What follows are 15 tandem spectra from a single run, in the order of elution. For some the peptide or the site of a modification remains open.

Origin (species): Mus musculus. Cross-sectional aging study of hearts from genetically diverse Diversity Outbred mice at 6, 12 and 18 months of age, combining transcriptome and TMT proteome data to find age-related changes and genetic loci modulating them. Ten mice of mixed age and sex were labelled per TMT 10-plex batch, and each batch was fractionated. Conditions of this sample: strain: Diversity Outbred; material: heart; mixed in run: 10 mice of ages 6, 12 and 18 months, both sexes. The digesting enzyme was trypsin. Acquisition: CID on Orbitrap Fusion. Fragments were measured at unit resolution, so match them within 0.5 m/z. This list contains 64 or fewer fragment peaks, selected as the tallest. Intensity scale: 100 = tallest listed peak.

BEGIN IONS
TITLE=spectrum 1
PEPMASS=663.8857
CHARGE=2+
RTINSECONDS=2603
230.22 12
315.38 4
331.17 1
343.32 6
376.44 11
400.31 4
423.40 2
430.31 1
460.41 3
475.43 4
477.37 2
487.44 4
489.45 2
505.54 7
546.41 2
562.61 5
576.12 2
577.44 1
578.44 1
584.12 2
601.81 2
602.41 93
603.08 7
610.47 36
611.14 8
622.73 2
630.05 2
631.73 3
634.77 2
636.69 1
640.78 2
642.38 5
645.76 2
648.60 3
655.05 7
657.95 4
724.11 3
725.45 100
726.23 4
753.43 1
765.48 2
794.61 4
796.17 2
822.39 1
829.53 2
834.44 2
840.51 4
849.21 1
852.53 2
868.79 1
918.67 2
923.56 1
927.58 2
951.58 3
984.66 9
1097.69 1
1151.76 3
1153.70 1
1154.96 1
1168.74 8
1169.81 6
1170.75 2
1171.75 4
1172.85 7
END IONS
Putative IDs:
  [TMT6plex]-IGSN[Deamidated]YSVK[TMT6plex] - 99%
Mods: a TMT 6/10/11-plex tag on the N-terminus, deamidation on N4 and a TMT 6/10/11-plex tag on K8; Share of listed intensity explained: 58%; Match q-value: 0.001
Annotated peaks: 315.38 a1; 343.32 b1; 376.44 y1; 400.31 b2; 475.43 y2; 487.44 b3; 602.41 b4; 655.05 prec-H2O(2+); 725.45 y4; 765.48 b5; 840.51 y5; 852.53 b6; 927.58 y6; 951.58 b7; 984.66 y7

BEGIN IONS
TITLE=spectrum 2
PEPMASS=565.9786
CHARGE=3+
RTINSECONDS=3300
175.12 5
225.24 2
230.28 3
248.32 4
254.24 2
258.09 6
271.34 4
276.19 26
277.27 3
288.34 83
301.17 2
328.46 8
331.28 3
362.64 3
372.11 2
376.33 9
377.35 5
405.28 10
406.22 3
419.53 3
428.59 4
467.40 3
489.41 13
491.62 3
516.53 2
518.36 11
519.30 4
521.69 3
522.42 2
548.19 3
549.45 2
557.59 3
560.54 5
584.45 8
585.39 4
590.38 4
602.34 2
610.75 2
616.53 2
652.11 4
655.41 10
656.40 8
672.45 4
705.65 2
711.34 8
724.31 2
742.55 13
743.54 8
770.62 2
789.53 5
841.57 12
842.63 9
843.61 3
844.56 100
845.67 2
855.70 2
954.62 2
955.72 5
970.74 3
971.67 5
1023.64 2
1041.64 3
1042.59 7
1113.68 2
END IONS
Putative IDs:
  [TMT6plex]-TPGVAADLSHIETR - 99%
Mods: a TMT 6/10/11-plex tag on the N-terminus; Share of listed intensity explained: 27%; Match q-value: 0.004; Termini: one end was not made by the enzyme
Annotated peaks: 175.12 y1; 276.19 y2; 328.46 y5(2+) or b5(2+); 331.28 b1; 405.28 y3; 406.22 y3 iso1; 467.40 b3-H2O; 518.36 y4; 519.30 y4 iso1; 584.45 b4; 585.39 b4 iso1; 655.41 y5 or b5; 742.55 y6; 743.54 y6 iso1; 841.57 b7; 954.62 b8

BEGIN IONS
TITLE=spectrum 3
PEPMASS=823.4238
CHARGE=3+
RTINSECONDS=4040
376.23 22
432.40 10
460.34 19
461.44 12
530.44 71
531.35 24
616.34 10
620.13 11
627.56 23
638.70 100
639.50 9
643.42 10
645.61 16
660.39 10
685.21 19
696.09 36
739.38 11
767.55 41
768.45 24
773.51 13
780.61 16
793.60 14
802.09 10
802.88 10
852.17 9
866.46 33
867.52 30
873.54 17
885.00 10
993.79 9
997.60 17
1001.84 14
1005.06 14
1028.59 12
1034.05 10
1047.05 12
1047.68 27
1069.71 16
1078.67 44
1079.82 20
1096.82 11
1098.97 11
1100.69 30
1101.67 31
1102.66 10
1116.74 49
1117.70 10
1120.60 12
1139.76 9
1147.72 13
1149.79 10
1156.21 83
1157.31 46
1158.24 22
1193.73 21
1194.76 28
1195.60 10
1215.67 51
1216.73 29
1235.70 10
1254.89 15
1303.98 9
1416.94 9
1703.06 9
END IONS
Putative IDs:
  [TMT6plex]-TEC[Carbamidomethyl]FVPDDK[TMT6plex]EEYVK[TMT6plex] plus a sodium ion in place of a proton (+21.982 Da), site not determined - 90%
Annotated peaks: 376.23 y1; 432.40 a2; 460.34 b2; 638.70 y3 or y6(2+); 696.09 y7(2+); 767.55 y4 or b4; 802.09 y9(2+); 866.46 b5; 997.60 b12(2+); 1005.06 y12(2+); 1047.05 b13(2+); 1069.71 y13(2+); 1078.67 b7; 1079.82 b7 iso1; 1193.73 b8

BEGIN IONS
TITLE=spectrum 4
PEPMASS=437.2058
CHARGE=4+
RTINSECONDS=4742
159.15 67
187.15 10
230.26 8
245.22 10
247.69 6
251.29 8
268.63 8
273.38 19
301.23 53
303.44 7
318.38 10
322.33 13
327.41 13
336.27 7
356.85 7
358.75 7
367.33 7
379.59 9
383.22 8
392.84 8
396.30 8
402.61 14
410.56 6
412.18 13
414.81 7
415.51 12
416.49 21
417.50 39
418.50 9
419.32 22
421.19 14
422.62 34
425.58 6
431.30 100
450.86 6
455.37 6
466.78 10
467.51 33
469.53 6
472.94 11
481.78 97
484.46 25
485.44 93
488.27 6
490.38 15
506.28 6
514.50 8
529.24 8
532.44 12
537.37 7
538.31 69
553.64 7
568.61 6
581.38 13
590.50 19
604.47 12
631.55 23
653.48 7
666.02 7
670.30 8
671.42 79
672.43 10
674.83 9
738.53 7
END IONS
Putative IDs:
  [TMT6plex]-APSWIDTGLSEM[Oxidation]R with a calcium ion in place of two protons (+37.947 Da) (unlocalised) - 90%
Annotated peaks: 159.15 imm(W); 245.22 y3(2+); 273.38 a1; 301.23 b1; 322.33 y2; 481.78 y8(2+); 485.44 b3; 529.24 b8(2+) or y9-H2O(2+); 538.31 y9(2+); 631.55 y10(2+); 653.48 b4-H2O; 671.42 b4; 672.43 b4 iso1; 674.83 y11(2+)

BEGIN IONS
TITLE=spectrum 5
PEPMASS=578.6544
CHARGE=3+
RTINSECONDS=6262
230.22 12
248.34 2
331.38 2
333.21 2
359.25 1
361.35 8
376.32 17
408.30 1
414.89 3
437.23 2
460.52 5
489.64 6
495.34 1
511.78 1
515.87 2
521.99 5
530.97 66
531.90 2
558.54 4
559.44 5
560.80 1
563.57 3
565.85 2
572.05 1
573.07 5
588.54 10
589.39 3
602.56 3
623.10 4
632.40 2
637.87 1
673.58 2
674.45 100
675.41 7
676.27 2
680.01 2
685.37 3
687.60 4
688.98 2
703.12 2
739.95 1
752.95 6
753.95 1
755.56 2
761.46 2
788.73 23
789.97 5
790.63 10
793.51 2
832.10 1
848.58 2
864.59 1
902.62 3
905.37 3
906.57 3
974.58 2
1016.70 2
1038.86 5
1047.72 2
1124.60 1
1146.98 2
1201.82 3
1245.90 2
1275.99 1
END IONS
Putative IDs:
  [TMT6plex]-MVVDSAYEVIK[TMT6plex] plus a sodium ion in place of a proton (+21.982 Da), site not determined - 90%
Annotated peaks: 361.35 b1; 376.32 y1; 460.52 b2; 521.99 y7-H2O(2+); 530.97 y7(2+); 559.44 b3; 588.54 y3; 589.39 y3 iso1; 674.45 b4; 675.41 b4 iso1; 687.60 y10(2+); 761.46 b5; 902.62 y5

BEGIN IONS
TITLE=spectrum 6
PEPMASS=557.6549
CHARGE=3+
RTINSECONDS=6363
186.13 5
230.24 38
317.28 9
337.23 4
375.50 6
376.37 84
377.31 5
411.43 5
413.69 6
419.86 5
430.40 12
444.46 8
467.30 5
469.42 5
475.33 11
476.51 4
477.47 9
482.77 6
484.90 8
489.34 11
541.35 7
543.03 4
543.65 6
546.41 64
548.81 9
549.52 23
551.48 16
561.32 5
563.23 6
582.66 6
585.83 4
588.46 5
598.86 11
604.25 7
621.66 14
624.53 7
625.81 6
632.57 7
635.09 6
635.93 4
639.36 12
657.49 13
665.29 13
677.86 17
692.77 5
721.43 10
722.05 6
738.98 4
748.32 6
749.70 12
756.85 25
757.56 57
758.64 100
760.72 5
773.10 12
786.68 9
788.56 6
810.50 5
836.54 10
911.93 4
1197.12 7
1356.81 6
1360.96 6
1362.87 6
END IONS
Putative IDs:
  [TMT6plex]-SLMAQTLEAVK[TMT6plex] + a sodium ion in place of a proton (+21.982 Da) (site open) - 90%
Annotated peaks: 317.28 b1; 376.37 y1; 377.31 y1 iso1; 430.40 b2; 475.33 y2; 476.51 y2 iso1; 546.41 y3; 561.32 b3; 598.86 b9(2+); 621.66 y9(2+); 632.57 b4; 639.36 b10-H2O(2+); 677.86 y10(2+); 810.50 y5

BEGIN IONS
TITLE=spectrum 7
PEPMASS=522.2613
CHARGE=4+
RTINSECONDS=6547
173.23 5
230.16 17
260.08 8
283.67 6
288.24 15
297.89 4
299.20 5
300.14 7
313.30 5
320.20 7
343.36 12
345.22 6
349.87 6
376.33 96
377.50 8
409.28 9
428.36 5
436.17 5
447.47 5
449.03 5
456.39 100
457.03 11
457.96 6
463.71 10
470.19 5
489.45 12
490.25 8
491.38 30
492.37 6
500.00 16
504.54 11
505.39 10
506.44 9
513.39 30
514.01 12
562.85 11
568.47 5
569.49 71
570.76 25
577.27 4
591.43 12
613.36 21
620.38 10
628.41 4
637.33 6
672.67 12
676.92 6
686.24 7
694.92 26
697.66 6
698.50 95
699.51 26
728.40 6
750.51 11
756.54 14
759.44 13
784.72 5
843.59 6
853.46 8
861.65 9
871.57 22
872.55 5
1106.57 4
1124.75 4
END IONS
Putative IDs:
  [TMT6plex]-LLLEYTDSSYEEK[TMT6plex] with a calcium ion in place of two protons (+37.947 Da) (unlocalised) - 90%
Annotated peaks: 343.36 b1; 376.33 y1; 377.50 y1 iso1; 428.36 a2; 456.39 b2; 562.85 y7(2+); 569.49 b3; 613.36 y8(2+); 694.92 y9(2+); 698.50 b4; 699.51 b4 iso1; 750.51 y10-H2O(2+); 759.44 y10(2+); 843.59 b5-H2O; 861.65 b5

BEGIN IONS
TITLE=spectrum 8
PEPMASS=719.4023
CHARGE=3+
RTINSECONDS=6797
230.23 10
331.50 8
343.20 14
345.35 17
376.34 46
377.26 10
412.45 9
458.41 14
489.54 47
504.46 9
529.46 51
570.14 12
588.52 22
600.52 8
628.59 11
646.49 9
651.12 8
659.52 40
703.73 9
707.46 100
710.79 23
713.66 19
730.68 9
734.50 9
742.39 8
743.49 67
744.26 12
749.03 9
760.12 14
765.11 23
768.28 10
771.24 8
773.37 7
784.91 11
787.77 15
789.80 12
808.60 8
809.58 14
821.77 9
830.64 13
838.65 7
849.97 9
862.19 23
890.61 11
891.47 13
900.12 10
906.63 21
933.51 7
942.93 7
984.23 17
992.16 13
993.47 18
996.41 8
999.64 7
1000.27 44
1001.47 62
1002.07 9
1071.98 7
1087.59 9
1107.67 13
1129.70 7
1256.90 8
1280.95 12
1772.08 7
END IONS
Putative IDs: no peptide assigned

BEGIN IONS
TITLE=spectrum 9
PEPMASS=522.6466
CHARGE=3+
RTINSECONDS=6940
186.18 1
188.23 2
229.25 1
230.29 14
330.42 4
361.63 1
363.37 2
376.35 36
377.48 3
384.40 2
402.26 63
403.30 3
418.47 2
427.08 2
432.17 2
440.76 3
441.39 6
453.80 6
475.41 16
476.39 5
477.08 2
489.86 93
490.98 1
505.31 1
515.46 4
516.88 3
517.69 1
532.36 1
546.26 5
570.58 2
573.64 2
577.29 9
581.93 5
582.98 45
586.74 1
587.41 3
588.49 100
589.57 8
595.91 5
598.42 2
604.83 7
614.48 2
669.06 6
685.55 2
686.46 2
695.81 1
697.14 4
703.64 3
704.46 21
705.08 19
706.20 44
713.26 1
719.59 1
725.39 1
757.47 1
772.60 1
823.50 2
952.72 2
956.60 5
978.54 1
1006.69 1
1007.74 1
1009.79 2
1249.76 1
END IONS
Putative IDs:
  [TMT6plex]-GDLVGGLDIVK[TMT6plex] with a sodium ion in place of a proton (+21.982 Da) (unlocalised) - 90%
Annotated peaks: 363.37 y4(2+); 376.35 y1; 377.48 y1 iso1; 402.26 b2; 403.30 b2 iso1; 475.41 y2; 476.39 y2 iso1; 489.86 b8(2+); 515.46 b3; 546.26 b9(2+); 582.98 y9(2+); 588.49 y3; 589.57 y3 iso1; 595.91 b10(2+); 614.48 b4; 823.50 b7-H2O; 952.72 y7; 978.54 b8

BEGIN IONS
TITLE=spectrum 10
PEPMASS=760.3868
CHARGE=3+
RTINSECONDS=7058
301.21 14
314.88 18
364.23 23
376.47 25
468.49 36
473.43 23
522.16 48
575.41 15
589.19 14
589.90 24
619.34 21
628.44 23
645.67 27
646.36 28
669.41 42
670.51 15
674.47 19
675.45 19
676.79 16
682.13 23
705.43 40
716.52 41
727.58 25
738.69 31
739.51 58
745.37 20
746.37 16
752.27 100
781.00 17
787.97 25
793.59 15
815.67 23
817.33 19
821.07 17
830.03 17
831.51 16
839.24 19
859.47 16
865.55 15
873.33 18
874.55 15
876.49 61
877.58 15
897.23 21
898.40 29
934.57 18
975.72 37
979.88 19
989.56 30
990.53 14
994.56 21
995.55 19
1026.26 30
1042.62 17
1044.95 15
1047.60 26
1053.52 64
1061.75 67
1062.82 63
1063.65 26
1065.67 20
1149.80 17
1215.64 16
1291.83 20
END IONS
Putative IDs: no reliable match

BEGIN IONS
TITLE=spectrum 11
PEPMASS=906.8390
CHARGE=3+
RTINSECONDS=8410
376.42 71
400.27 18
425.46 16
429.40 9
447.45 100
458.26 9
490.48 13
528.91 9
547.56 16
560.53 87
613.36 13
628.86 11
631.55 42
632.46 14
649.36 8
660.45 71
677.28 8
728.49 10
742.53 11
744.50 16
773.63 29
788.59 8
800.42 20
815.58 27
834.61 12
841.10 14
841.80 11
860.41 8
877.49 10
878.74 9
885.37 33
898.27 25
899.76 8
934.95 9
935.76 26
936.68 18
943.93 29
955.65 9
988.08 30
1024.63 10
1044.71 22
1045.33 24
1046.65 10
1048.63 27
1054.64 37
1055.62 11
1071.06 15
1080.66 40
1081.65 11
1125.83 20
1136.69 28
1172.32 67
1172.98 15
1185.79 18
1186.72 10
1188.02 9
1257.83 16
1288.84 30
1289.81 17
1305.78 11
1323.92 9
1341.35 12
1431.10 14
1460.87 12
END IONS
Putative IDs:
  [TMT6plex]-QLQELNVAYN[Deamidated]GAGDTVALALAK[TMT6plex] - 90%
Mods: a TMT 6/10/11-plex tag on the N-terminus, deamidation on N10 and a TMT 6/10/11-plex tag on K22; Share of listed intensity explained: 48%; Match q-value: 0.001
Annotated peaks: 376.42 y1; 429.40 y2-H2O; 447.45 y2; 560.53 y3; 631.55 y4; 632.46 y4 iso1; 728.49 b4; 744.50 y5; 815.58 y6; 955.65 b6; 988.08 b17(2+); 1044.71 b18(2+); 1054.64 b7; 1055.62 b7 iso1; 1125.83 b8; 1136.69 b20(2+); 1172.32 b21(2+); 1288.84 b9; 1289.81 b9 iso1; 1460.87 b11

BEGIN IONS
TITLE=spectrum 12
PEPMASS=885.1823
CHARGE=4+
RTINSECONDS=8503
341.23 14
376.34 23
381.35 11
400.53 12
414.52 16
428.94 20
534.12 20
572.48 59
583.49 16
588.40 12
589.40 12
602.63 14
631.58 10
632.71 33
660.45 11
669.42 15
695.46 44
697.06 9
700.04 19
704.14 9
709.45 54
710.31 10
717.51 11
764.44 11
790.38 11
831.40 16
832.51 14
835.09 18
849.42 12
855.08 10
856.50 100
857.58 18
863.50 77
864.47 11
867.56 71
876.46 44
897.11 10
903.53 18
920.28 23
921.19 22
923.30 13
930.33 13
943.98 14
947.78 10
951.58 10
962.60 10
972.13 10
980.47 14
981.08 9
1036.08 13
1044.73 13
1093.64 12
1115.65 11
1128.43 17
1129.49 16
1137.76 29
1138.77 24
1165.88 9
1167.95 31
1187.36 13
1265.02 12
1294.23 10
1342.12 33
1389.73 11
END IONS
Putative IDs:
  [TMT6plex]-LNDHFPLVVWQTGSGTQTNMNVNEVISNR, carrying a potassium ion in place of a proton (+37.956 Da) at an undetermined site - 40%
Annotated peaks: 376.34 y3; 428.94 b5(2+); 534.12 b7(2+); 572.48 b3; 583.49 b8(2+); 588.40 y5; 632.71 b9(2+); 709.45 b4; 710.31 b4 iso1; 856.50 b5; 857.58 b5 iso1; 930.33 y17(2+); 951.58 y8-NH3; 980.47 y18(2+); 1044.73 y19(2+); 1137.76 y20(2+) or a8; 1165.88 b8; 1187.36 y21(2+); 1342.12 y24(2+)

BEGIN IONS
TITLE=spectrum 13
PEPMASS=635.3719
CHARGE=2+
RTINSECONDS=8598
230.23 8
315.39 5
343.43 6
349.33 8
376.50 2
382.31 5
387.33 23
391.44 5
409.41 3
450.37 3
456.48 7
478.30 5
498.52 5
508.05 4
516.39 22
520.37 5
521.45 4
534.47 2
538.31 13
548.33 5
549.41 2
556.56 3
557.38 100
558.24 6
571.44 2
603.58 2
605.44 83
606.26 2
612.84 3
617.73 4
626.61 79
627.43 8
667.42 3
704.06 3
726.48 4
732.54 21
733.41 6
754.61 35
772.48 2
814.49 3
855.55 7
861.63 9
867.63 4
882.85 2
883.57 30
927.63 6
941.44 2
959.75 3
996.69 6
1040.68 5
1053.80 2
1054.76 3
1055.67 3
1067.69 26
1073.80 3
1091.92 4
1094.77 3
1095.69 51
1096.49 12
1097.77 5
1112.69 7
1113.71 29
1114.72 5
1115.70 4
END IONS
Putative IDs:
  [TMT6plex]-LLFEELVR plus a sodium ion in place of a proton (+21.982 Da), site not determined - 90%
Annotated peaks: 315.39 a1; 343.43 b1; 387.33 y3; 456.48 b2; 498.52 y4-H2O; 516.39 y4; 603.58 b3; 626.61 prec-H2O(2+); 667.42 y5; 754.61 b4; 814.49 y6; 855.55 a5; 883.57 b5; 927.63 y7; 996.69 b6; 1067.69 a7; 1095.69 b7; 1096.49 b7 iso1

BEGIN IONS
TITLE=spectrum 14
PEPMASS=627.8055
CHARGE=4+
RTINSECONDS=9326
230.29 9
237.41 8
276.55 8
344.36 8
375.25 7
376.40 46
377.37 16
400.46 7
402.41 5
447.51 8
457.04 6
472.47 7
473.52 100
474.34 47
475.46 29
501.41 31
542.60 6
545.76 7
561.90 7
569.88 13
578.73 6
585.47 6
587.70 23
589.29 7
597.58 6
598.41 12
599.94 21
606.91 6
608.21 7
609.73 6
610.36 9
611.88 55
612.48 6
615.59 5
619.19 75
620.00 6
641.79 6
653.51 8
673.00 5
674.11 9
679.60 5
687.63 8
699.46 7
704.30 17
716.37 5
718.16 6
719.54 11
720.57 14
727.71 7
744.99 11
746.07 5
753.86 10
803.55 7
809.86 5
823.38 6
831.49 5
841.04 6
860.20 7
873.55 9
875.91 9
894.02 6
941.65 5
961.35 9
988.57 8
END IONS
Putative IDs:
  [TMT6plex]-GITWGEDTLM[Oxidation]EYLENPK[TMT6plex] plus a calcium ion in place of two protons (+37.947 Da), site not determined - 90%
Annotated peaks: 376.40 y1; 377.37 y1 iso1; 400.46 b2; 473.52 y2; 501.41 b3; 587.70 y3; 687.63 b4; 873.55 b6; 961.35 b14(2+); 988.57 b7

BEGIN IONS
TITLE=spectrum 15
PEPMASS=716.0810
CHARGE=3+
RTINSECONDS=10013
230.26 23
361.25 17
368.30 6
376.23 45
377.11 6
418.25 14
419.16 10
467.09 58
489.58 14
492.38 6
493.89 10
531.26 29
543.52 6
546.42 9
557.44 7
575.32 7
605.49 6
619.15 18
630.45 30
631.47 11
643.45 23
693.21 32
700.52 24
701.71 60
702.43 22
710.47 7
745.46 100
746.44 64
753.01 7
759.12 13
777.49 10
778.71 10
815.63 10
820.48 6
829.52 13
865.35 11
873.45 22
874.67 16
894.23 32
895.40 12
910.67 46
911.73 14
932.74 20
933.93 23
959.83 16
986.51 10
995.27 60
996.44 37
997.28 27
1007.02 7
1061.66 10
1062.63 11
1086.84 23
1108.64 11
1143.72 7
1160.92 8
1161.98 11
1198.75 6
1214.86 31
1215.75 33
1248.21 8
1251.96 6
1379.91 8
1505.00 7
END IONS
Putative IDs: no peptide assigned